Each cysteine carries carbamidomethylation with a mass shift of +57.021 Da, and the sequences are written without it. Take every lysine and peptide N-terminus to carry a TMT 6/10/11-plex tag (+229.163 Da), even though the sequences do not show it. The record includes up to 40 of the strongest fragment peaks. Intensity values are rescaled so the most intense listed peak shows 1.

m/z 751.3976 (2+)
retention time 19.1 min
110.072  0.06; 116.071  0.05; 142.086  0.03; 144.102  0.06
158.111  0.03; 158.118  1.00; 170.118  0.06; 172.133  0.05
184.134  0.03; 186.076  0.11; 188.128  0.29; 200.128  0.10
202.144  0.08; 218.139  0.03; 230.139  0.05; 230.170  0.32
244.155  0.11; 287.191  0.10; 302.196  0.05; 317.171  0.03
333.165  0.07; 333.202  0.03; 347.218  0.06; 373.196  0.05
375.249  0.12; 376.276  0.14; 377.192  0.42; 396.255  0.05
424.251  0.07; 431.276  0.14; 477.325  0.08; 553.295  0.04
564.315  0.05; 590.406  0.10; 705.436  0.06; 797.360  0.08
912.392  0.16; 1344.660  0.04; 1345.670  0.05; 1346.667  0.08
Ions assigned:
376.276  y1
477.325  y2
590.406  y3
705.436  y4
287.191  b1
424.251  b2
553.295  b3
797.360  b5
912.392  b6
396.255  a2
110.072  imm(H)
230.170  intact tag
Proposed peptide: GHEEDDITK (confident)
PTMs: only the fixed ones
Calculated mass: 1500.7826 Da
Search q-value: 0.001
Protein: Wolframin (Wfs1, P56695)
Protein positions: 792-800
Protein's organism: Mus musculus
Measured neutral mass: 1500.781 Da
Residues the ladder does not order: E4-D5

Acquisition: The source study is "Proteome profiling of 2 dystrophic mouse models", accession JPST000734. Organism: Mus musculus. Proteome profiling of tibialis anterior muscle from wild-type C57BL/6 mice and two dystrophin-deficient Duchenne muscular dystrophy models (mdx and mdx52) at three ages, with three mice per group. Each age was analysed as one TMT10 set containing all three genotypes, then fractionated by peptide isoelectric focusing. Conditions of this sample: strain: C57BL/6 background; material: tibialis anterior muscle; health: mixed: healthy and Duchenne muscular dystrophy models; time: 80 weeks of age; multiplexed genotypes: wild type, mdx, mdx52 (3 mice each); fraction: IEF fraction 36. Proteins were cut into peptides with trypsin. Fragmentation: HCD; instrument: Q Exactive.